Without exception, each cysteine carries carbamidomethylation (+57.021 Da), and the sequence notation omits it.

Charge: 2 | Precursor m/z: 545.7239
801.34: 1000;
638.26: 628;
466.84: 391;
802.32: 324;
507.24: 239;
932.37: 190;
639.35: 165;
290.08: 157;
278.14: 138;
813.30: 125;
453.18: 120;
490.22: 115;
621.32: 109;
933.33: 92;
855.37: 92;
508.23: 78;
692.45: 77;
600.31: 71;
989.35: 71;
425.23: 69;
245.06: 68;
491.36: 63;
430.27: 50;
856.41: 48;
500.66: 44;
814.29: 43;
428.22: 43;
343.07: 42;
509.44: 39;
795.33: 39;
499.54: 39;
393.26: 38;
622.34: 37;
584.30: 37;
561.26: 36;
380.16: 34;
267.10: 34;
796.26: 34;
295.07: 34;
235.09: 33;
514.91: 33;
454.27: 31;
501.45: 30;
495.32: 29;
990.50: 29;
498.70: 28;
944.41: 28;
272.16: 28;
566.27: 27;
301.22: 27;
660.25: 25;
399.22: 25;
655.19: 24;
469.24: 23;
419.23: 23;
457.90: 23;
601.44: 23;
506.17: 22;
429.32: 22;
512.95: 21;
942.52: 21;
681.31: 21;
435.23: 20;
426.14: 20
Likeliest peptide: TGMYMNDMK (confidence 99%)
Mods: none
Elemental formula: C44H71N11O15S3
Calculated monoisotopic mass: 1089.4293 Da
Matched intensity: 76%
Taxon: Mesomycoplasma hyopneumoniae
Measured neutral mass: 1089.433 Da
Assigned peaks: y6 = 801.34; y5 = 638.26; y7²⁺ = 466.84; y6+i = 802.32; y4 = 507.24; y7 = 932.37; y5+i = 639.35; b3 = 290.08; y2 = 278.14; b7 = 813.30; b4 = 453.18; y4-NH3 = 490.22; y5-NH3 = 621.32; y7+i = 933.33; y4+i = 508.23; y8 = 989.35; b7+i = 814.29; b7-H2O = 795.33; y3 = 393.26; y5-NH3+i = 622.34; b5 = 584.30; b4+i = 454.27; y8+i = 990.50; b8 = 944.41; b3-H2O = 272.16; b5-H2O = 566.27; b6-NH3 = 681.31; b4-H2O = 435.23

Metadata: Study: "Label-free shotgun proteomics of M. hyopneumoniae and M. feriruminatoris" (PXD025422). The study covers Mesomycoplasma hyopneumoniae 232 and Mycoplasma feriruminatoris. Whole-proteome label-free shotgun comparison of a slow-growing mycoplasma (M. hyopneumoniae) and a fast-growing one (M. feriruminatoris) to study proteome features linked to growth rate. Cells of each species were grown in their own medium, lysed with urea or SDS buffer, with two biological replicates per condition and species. The digesting enzyme was trypsin. Precursors were fragmented using CID; instrument: LTQ Orbitrap Velos. Fragment m/z values are accurate only to about 0.5.